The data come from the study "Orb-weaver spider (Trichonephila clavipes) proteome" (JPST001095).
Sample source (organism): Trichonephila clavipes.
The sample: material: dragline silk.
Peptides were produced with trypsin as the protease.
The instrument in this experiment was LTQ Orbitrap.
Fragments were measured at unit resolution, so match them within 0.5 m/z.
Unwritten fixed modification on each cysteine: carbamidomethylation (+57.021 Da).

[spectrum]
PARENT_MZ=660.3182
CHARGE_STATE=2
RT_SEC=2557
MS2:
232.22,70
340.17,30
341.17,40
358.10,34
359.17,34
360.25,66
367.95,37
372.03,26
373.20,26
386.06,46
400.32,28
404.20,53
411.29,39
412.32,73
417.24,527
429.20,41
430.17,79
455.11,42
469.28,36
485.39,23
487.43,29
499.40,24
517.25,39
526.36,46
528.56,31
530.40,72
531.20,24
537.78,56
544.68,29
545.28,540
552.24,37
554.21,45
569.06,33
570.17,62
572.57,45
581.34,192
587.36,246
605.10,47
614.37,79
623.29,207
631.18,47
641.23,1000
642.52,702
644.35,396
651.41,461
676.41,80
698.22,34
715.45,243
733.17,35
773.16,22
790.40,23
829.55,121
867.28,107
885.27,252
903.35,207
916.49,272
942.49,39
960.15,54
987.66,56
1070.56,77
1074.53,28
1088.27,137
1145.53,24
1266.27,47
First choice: SASSASNAGGIGQGR
Confidence: confident
Calculated mass: 1318.6226 Da | Explained intensity: 43% | Bond coverage: 13 of 14 | From protein: Spider silk-constituting element SpiCE-NMi1 (SpiCE-NMi1, A0A8X6WI55) | Organism: Trichonephila clavipes | Specificity: one end was not made by the enzyme
Peak identities:
232.22,y2 +GR
360.25,y3 +Q
417.24,y4 +G
530.40,y5 +I
587.36,y6 +G
644.35,y7 +G
715.45,y8 +A
829.55,y9 +N
916.49,y10 +S
987.66,y11 +A
1074.53,y12 +S
537.78,y12^2
581.34,y13^2 +S
404.20,b5
676.41,b8 +SNA
790.40,b10 +GG
903.35,b11 +I
1145.53,b14 +GQG
400.32,y4-NH3
942.49,b12-H2O
1070.56,b13-H2O
651.41,precursor-H2O^2